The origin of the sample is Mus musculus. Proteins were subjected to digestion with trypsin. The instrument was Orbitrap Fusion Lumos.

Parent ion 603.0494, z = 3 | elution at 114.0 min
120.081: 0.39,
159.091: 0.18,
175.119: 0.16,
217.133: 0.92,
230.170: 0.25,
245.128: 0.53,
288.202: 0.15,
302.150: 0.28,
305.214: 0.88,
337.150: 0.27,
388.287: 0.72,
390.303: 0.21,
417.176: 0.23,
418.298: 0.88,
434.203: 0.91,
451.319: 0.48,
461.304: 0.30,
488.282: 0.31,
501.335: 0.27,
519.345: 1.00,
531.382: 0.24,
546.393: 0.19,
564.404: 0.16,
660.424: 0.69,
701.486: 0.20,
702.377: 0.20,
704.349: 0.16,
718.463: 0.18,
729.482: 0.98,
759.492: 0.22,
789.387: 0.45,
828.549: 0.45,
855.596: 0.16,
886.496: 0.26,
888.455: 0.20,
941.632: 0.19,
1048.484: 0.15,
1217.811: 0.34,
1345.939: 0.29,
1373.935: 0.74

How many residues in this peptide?
11 amino acid residues.

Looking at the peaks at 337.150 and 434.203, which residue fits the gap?
The difference is 97.053, which corresponds to proline (P), residue mass 97.053.

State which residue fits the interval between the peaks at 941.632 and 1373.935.
The match is lysine (K) with a TMTpro tag: gap 432.303, residue mass 432.302.

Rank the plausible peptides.
[+304.2071]-LTPLVLK[+304.2071]PFGN - 99%

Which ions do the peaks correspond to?
120.08 = imm F, 217.13 = PF-CO internal, 245.13 = PF internal, 302.15 = PFG internal, 305.21 = tag ion, 337.15 = y_3, 390.30 = a_1, 417.18 = y_4-NH3, 418.30 = b_1, 434.20 = y_4, 501.34 = b_2-H2O, 519.35 = b_2, 546.39 = LK[+304.2071] internal, 701.49 = a_4, 729.48 = b_4, 828.55 = b_5, 855.60 = PLVLK[+304.2071] internal, 941.63 = b_6, 1345.94 = a_7, 1373.94 = b_7

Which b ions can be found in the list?
b1, b2, b4, b5, b6 and b7.

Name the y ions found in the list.
y3 and y4.